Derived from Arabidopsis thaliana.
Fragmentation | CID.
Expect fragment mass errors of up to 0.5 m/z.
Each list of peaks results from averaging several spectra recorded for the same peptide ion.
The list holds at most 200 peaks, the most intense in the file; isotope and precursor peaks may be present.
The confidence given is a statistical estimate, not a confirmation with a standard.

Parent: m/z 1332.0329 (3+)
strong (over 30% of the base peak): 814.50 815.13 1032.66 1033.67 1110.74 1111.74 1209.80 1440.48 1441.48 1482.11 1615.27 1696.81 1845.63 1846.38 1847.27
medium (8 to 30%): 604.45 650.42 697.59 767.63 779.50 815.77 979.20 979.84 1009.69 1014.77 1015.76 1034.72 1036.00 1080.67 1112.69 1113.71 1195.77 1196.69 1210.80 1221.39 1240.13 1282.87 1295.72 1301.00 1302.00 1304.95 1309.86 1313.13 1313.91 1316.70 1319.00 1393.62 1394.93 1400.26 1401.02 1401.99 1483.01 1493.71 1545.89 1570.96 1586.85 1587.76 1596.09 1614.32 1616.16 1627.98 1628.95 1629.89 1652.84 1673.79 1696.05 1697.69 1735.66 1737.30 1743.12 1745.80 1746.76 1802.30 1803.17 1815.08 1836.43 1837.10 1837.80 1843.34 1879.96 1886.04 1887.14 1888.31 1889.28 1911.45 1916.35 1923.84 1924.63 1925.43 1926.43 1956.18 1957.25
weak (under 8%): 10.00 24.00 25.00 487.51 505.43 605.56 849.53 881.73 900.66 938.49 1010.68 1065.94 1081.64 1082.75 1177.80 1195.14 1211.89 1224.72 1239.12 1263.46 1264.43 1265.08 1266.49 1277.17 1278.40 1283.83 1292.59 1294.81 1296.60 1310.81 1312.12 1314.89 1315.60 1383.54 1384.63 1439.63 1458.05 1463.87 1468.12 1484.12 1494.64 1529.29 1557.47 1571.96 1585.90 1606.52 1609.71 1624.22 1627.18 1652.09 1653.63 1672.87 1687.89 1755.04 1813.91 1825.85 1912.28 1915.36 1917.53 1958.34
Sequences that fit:
- (itraq8)-SIVYGGGAAEIAC(cam)SLAVDAAADK(itraq8)YPGVEQYAIR (99%)
Monoisotopic mass: 3993.0767 Da; Explained intensity: 34%; Bond coverage: 21 of 32
Interpreted peaks: 487.51 b2-H2O, 604.45 b3, 605.56 b3 iso1, 650.42 y5, 767.63 b4, 779.50 y6, 814.50 y20^3+ or y11^2+, 881.73 b6, 938.49 b7, 1009.69 b8, 1010.68 b8 iso1, 1032.66 y9, 1033.67 y9 iso1, 1036.00 y16^2+, 1080.67 b9, 1081.64 b9 iso1, 1195.77 y10, 1196.69 y10 iso1, 1209.80 b10, 1210.80 b10 iso1, 1221.39 y20^2+, 1294.81 a11, 1393.62 y23^2+ or b12, 1400.26 b23^2+, 1458.05 y24^2+, 1482.11 b24^2+, 1493.71 y25^2+, 1557.47 y27^2+, 1585.90 y28^2+, 1614.32 y29^2+, 1627.98 y11, 1628.95 y11 iso1, 1696.05 y30^2+, 1737.30 b29^2+, 1743.12 y12, 1745.80 y31^2+, 1802.30 y32^2+, 1813.91 y13, 1815.08 y13 iso1, 1956.18 y15, 1957.25 y15 iso1